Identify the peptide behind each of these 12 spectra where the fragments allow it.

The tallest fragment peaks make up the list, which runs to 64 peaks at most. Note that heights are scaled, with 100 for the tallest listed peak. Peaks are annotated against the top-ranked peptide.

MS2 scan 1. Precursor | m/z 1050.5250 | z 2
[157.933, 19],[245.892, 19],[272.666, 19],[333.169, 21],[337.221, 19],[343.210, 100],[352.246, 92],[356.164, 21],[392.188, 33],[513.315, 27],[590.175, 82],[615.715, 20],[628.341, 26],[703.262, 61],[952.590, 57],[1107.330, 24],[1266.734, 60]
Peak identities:
y3	343.210
y5	513.315
b5	590.175
b6	703.262
y9	952.590
y12	1266.734
Rank 1: (+42.01)-MEDDGLMSNIIIVNGLPAR
Reliability: high
Other candidates: none found
PTMs: acetylation on the N-terminus
Chemical formula: C89H150N24O30S2
Calculated mass: 2099.0391 Da
Taxon: Trypanosoma brucei

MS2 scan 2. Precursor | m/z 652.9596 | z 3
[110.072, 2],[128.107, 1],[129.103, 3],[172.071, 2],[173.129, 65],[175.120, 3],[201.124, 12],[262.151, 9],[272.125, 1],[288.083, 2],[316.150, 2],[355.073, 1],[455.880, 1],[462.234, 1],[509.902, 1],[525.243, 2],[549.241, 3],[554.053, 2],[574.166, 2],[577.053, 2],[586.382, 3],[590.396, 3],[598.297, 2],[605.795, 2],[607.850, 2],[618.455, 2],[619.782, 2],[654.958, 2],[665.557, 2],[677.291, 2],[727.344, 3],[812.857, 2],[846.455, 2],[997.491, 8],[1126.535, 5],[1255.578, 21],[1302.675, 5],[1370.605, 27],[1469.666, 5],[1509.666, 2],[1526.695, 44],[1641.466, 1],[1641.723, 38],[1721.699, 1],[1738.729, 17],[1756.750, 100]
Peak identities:
imm H	110.072
a2	173.129
y1	175.120
b2	201.124
y2	262.151
internal DGV	272.125
internal DDG	288.083
b3	316.150
y4	462.234
y10-17^2+	619.782
y11-17^2+	677.291
y6	727.344
y14-17^2+	812.857
y8	997.491
y9	1126.535
y10	1255.578
y11	1370.605
y12	1469.666
y13-17	1509.666
y13	1526.695
y14	1641.723
y15-18	1738.729
y15	1756.750
Rank 1: SLDDGVDEENRHQAESR
Reliability: very high
Other candidates: none found
PTMs: none
Chemical formula: C76H121N27O34
Calculated mass: 1955.8569 Da
Taxon: Trypanosoma brucei

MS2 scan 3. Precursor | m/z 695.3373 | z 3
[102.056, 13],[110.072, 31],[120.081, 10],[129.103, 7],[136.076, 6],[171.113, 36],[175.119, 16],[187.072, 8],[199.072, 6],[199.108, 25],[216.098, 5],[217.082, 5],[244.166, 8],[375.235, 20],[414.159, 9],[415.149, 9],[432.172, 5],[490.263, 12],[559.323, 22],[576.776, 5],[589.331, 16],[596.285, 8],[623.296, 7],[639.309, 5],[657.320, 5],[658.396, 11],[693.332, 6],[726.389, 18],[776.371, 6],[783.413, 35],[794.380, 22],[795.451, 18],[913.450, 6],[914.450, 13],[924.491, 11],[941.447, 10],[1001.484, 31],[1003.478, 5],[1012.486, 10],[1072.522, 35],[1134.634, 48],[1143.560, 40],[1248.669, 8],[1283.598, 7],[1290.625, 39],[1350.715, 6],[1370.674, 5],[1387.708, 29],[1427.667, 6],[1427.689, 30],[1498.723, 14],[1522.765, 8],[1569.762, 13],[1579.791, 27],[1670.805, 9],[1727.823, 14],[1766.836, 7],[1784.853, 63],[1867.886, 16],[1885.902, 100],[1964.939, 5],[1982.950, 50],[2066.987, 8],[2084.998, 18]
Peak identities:
imm H	110.072
imm F	120.081
a2	171.113
y1	175.119
internal DT-18	199.072
b2	199.108
internal TGG	216.098
internal DT	217.082
y3	375.235
y4	490.263
b13-18^2+	576.776
y5	589.331
b8-18	639.309
b8	657.320
y6	726.389
b9-18	776.371
y7	783.413
b9	794.380
a10	913.450
y8	914.450
b10	941.447
y9	1001.484
b11	1012.486
y10	1072.522
y11	1143.560
y12	1290.625
y13	1427.689
y14	1498.723
y15	1569.762
y16	1670.805
y17	1727.823
y18-18	1766.836
y18	1784.853
y19-18	1867.886
y19	1885.902
y20-18	1964.939
y20	1982.950
Rank 1: TPTGGTAAHFAASMGHVDTVR
Reliability: very high
Other candidates: none found
PTMs: none
Chemical formula: C88H138N28O29S
Calculated mass: 2082.9905 Da
Taxon: Trypanosoma brucei

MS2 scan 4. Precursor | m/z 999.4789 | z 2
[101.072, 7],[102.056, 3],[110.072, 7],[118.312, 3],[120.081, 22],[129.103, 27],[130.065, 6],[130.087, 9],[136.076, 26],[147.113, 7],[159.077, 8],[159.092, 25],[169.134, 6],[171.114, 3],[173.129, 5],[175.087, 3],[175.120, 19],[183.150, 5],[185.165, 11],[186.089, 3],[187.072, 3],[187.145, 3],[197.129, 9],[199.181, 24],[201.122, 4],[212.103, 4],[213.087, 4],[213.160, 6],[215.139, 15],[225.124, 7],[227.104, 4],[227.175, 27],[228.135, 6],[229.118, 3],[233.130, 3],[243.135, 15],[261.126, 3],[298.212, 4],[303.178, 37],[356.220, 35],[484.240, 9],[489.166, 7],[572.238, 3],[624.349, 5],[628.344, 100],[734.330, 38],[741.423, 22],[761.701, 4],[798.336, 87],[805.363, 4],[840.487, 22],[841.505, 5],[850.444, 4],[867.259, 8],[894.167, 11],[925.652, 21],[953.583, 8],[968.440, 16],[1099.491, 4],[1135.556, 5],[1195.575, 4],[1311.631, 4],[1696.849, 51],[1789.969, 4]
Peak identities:
imm E	102.056
y1-18	129.103
y1-17	130.087
imm Y	136.076
y1	147.113
a2	199.181
b2	227.175
b3	356.220
internal PEM(+15.99)D	489.166
y4	572.238
y6	798.336
y8	968.440
y9	1099.491
Rank 1: LLEIETEAMGIPEM(+15.99)DYK
Reliability: high
Other candidates: none found
PTMs: oxidation on M14
Chemical formula: C87H140N18O31S2
Calculated mass: 1996.9373 Da
Taxon: Trypanosoma brucei

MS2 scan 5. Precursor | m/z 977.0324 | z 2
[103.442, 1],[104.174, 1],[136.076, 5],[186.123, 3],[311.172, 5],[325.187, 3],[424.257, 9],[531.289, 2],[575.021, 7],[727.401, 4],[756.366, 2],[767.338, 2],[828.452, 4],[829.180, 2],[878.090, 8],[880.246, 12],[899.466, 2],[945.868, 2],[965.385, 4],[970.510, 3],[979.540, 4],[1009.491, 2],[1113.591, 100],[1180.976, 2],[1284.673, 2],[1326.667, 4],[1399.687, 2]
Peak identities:
b4-18	325.187
b5-18	424.257
y4	531.289
b8	727.401
y7	828.452
y10	1113.591
Rank 1: AALSVLDGIPSTPTVENLR
Reliability: low
Other candidates: none found

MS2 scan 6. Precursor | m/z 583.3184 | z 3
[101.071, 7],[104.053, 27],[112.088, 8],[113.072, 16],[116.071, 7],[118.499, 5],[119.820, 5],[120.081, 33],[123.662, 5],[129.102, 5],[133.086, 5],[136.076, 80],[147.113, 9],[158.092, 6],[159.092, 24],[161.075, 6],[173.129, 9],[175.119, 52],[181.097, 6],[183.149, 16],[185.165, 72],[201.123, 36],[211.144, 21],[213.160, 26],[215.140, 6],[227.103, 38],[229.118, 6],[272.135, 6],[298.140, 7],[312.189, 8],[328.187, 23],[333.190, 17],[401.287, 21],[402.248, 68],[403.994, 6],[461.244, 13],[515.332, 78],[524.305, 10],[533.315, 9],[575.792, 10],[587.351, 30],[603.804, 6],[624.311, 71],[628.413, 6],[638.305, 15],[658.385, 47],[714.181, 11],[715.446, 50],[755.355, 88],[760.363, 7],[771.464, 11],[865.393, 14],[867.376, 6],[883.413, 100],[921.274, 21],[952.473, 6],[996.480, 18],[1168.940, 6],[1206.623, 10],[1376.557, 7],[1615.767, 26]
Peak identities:
imm Q	101.071
imm M	104.053
imm R-17	112.088
imm Y	136.076
y1-17	158.092
y1	175.119
internal PL-28	183.149
a2	185.165
internal LD-28	201.123
internal PL	211.144
b2	213.160
internal IT	215.140
internal LD	229.118
b3	328.187
y3	333.190
y4	461.244
b5-18	524.305
y5	624.311
y6	755.355
y7-18	865.393
y7	883.413
y8	996.480
y10	1206.623
Rank 1: VLDITPLIQMYQGTR
Reliability: very high
Other candidates: none found
PTMs: none
Chemical formula: C78H130N20O23S
Calculated mass: 1746.9338 Da
Taxon: Trypanosoma brucei

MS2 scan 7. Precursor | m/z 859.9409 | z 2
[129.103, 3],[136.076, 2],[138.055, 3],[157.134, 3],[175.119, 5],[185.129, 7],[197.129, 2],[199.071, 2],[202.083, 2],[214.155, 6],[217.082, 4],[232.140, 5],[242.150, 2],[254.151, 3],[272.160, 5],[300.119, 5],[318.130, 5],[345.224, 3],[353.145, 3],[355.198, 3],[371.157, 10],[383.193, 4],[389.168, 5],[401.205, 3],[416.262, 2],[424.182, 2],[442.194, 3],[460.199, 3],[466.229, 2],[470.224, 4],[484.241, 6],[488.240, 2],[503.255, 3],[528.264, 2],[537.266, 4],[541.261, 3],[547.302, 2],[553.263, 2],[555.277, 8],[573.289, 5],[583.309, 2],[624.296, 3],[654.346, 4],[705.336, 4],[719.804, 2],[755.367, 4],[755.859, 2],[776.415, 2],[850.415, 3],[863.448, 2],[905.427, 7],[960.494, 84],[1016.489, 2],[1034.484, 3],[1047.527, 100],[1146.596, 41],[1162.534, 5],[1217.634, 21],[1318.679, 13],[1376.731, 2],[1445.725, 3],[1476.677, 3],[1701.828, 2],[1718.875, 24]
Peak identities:
a2	157.134
y1	175.119
b2	185.129
internal SE-18	199.071
internal SE	217.082
y2	232.140
internal AIG	242.150
b3-18	254.151
b3	272.160
internal SET-18	300.119
internal SET	318.130
y3	345.224
internal AVSP	355.198
b4-18	383.193
internal ASET	389.168
b4	401.205
y4	416.262
b5-18	484.241
y5	547.302
b6-18	555.277
b6	573.289
b7-18	654.346
y8	776.415
y9	863.448
y10	960.494
y11	1047.527
y12	1146.596
y13	1217.634
y14	1318.679
parent	1718.875
Rank 1: LASETAVSPSASAMAIGR
Reliability: very high
Other candidates: none found
PTMs: none
Chemical formula: C71H123N21O26S
Calculated mass: 1717.8669 Da
Taxon: Trypanosoma brucei

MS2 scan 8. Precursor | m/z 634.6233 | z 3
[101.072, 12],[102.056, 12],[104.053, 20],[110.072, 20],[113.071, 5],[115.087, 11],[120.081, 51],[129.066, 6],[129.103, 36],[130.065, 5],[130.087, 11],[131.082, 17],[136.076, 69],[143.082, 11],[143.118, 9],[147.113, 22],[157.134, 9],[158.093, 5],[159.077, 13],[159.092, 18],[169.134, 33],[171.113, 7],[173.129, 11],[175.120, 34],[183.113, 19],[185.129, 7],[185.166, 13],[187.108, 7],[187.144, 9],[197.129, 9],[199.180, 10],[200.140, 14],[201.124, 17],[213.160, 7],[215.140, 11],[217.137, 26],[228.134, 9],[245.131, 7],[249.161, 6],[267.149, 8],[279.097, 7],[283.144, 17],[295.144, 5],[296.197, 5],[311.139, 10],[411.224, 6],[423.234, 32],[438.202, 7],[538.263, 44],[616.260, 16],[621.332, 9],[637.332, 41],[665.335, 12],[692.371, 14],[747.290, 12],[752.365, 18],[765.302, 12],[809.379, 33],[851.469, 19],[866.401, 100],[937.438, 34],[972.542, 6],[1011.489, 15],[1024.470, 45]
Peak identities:
internal AG-28	101.072
imm M	104.053
imm F	120.081
internal AG	129.066
internal SA-28	131.082
y1-17	158.093
internal SA	159.077
internal LS-28	173.129
y1	175.120
internal LS-18	183.113
internal LS	201.124
a2	217.137
b2	245.131
y3	423.234
y4	538.263
b7-18	616.260
y5	637.332
b8-18	747.290
y6	752.365
b8	765.302
y7	809.379
y8	866.401
y9	937.438
y10	1024.470
Rank 1: LMGSGMGMLSAGGDVDFTR
Reliability: very high
Other candidates: none found
PTMs: none
Chemical formula: C78H128N22O27S3
Calculated mass: 1900.8481 Da
Taxon: Trypanosoma brucei

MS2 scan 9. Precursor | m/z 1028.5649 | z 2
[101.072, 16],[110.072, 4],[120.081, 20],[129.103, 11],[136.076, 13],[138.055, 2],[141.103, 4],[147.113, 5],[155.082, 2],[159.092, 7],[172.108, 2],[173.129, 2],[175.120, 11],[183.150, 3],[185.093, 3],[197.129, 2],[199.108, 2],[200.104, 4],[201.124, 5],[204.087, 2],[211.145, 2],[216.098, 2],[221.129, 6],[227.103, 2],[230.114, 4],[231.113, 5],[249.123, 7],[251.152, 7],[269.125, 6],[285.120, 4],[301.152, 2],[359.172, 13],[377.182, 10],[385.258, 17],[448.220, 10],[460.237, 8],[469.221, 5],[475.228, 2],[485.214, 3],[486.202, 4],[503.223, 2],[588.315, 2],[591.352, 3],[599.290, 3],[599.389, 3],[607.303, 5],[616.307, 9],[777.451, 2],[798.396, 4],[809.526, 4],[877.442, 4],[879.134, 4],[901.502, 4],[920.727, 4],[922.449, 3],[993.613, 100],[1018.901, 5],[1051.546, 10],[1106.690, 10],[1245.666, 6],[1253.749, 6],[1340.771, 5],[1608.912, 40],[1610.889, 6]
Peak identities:
imm Q	101.072
imm F	120.081
internal PG	155.082
internal QA-28	172.108
y1	175.120
internal IP-28	183.150
internal PS	185.093
internal QA	200.104
internal IP	211.145
a2	221.129
internal TQ	230.114
b2-18	231.113
b2	249.123
internal PGN	269.125
internal TQA	301.152
b3-18	359.172
b3	377.182
y3	385.258
b4	448.220
internal PGNSF	503.223
y5	599.389
internal PGNSFI	616.307
y7	809.526
y9	993.613
y10	1106.690
y11	1253.749
y15	1608.912
Rank 1: FTQAPGNSFIPSPLTIPLR
Reliability: very high
Other candidates: none found
PTMs: none
Chemical formula: C96H150N24O26
Calculated mass: 2055.1153 Da
Taxon: Trypanosoma brucei

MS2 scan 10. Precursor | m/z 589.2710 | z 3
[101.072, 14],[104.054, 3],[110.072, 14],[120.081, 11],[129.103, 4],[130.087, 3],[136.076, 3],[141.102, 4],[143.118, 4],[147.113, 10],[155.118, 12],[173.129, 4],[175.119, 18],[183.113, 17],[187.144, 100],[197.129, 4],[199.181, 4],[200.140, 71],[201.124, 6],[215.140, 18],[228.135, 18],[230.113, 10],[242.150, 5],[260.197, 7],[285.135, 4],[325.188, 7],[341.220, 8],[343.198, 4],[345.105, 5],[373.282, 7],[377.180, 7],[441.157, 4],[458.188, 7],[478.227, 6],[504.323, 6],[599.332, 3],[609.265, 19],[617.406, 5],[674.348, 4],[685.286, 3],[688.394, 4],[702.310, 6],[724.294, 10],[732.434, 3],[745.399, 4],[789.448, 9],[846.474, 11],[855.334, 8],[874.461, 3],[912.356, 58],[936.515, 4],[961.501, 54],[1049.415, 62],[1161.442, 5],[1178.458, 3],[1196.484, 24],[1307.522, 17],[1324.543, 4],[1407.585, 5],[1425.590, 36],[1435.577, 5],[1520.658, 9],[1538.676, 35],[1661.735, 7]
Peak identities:
imm Q	101.072
imm M	104.054
imm H	110.072
imm F	120.081
y1	175.119
internal LT-28	187.144
internal LT-18	197.129
a2	200.140
internal LT	215.140
b2	228.135
internal TQ	230.113
internal FH	285.135
internal LTQ-18	325.188
b3	341.220
internal LTQ	343.198
y3	377.180
internal HGMD	441.157
y4	478.227
y5	609.265
y6	724.294
y7	855.334
y8	912.356
y9	1049.415
y10	1196.484
y11-17	1307.522
y11	1324.543
y12-18	1407.585
y12	1425.590
y13-18	1520.658
y13	1538.676
Rank 1: NLLTQFHGMDMTSDR
Reliability: very high
Other candidates: none found
PTMs: none
Chemical formula: C73H116N22O25S2
Calculated mass: 1764.7923 Da

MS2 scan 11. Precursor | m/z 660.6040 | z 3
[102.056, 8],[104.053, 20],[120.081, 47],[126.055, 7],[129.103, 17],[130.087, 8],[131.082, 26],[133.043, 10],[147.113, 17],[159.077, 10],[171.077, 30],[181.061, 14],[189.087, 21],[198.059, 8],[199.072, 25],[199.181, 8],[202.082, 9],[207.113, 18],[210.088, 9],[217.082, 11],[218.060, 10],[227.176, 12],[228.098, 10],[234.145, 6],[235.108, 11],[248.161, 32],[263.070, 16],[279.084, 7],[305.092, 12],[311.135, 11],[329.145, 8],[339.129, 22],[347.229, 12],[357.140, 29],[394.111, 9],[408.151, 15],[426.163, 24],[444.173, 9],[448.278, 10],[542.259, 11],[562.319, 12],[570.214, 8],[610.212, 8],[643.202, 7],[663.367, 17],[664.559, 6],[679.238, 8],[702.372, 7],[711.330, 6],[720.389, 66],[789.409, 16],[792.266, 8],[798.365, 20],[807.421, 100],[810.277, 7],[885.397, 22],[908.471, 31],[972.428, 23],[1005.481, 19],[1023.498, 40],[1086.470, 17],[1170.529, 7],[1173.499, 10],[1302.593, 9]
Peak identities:
a1	102.056
imm M	104.053
y1-18	129.103
y1-17	130.087
internal GT-28	131.082
imm C(cam)	133.043
y1	147.113
internal GT	159.077
a2	189.087
b2-18	199.072
b2	217.082
internal GC(+57.02)	218.060
y2	248.161
internal M(+15.99)D	263.070
internal MM(+15.99)	279.084
internal SGC(+57.02)	305.092
y3	347.229
b4-18	357.140
internal MM(+15.99)D	394.111
b5-18	444.173
y4	448.278
y5	562.319
y6	663.367
b7	679.238
y7	720.389
y8-18	789.409
b8-18	792.266
y8	807.421
b8	810.277
y9	908.471
y10-18	1005.481
y10	1023.498
y11	1170.529
Rank 1: ESGTSGC(+57.02)MM(+15.99)DTSGTNTVTK
Reliability: very high
Other candidates: none found
PTMs: carbamidomethylation on C7 and oxidation on M9
Chemical formula: C74H126N22O35S3
Calculated mass: 1978.7918 Da
Taxon: Trypanosoma brucei

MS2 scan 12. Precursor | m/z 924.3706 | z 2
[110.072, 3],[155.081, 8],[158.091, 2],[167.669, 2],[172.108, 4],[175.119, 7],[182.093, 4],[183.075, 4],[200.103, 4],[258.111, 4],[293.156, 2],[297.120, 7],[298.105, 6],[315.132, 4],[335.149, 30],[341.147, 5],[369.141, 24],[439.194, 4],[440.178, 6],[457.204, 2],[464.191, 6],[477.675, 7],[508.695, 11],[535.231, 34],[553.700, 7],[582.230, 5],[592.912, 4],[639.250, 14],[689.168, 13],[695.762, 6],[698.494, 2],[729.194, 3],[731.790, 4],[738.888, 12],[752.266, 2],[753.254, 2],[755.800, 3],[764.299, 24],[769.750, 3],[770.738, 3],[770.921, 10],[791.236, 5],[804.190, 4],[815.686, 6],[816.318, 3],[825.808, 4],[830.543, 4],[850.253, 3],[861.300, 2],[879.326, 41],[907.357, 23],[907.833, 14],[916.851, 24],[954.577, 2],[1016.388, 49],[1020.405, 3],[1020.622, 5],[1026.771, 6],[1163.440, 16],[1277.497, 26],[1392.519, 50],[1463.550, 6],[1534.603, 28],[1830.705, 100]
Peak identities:
imm H	110.072
y1-17	158.091
a2	172.108
y1	175.119
b2-18	182.093
b2-17	183.075
b2	200.103
internal ADA	258.111
b3-18	297.120
b3-17	298.105
b3	315.132
y2	335.149
b4-17	369.141
b5-18	439.194
b5-17	440.178
b5	457.204
y3	464.191
y8^2+	508.695
y4	535.231
y9^2+	582.230
y10^2+	639.250
y12^2+	731.790
y6	764.299
y14-17^2+	816.318
y7	879.326
y8	1016.388
y10	1277.497
Rank 1: QADAANNFHDNDAEC(+57.02)R
Reliability: very high
Other candidates: none found
PTMs: carbamidomethylation on C15
Chemical formula: C72H106N26O30S
Calculated mass: 1846.7289 Da
Taxon: Trypanosoma brucei

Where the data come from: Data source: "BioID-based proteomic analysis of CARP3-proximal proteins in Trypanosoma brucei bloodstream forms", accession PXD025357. This sample is of Trypanosoma brucei origin. BioID streptavidin enrichment; short SDS-PAGE single band, reduction, alkylation, in-gel trypsin digest; nanoLC C18 108 min gradient on Q Exactive, positive mode, top-12 data-dependent HCD. The peptides come from proteins digested with trypsin. Analysis was carried out on Q Exactive. Processing: isotope clusters collapsed and converted to charge 1; other peaks left as measured.